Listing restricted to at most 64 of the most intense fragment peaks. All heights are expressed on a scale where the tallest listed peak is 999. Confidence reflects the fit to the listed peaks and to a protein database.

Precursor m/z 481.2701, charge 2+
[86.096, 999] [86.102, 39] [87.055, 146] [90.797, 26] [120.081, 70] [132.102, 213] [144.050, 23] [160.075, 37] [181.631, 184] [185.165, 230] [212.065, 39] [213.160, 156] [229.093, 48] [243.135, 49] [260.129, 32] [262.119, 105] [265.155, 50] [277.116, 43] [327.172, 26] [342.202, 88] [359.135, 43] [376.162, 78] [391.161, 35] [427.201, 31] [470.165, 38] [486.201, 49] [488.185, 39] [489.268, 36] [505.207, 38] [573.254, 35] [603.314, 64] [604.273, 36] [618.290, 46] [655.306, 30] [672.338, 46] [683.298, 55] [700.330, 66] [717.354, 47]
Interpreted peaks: 132.102 is y1 | 213.160 is b2 | 342.202 is b3 | 489.268 is b4 | 603.314 is b5 | 717.354 is b6 | 700.330 is b6-17 | 185.165 is a2 | 229.093 is internal NN | 243.135 is internal LE | 262.119 is internal FN | 277.116 is internal EF | 376.162 is internal FNN | 391.161 is internal EFN | 86.096 is Imm-L/I | 87.055 is Imm-N | 120.081 is Imm-F
Interpretation: VLEFNNLL - 99%
Mods: none
Bond coverage: 6 of 7
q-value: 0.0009
Measured neutral mass: 960.526 Da
Order not fixed by the main ion series: V1-L2

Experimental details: The sample was prepared from Arabidopsis thaliana. Recorded for this sample: genotype: DCS2 overexpression (YFP tag); treatment: immunoprecipitation bait DCS2 (YFP tag). Protease: trypsin. Spectra from Orbitrap Fusion, fragmentation method HCD.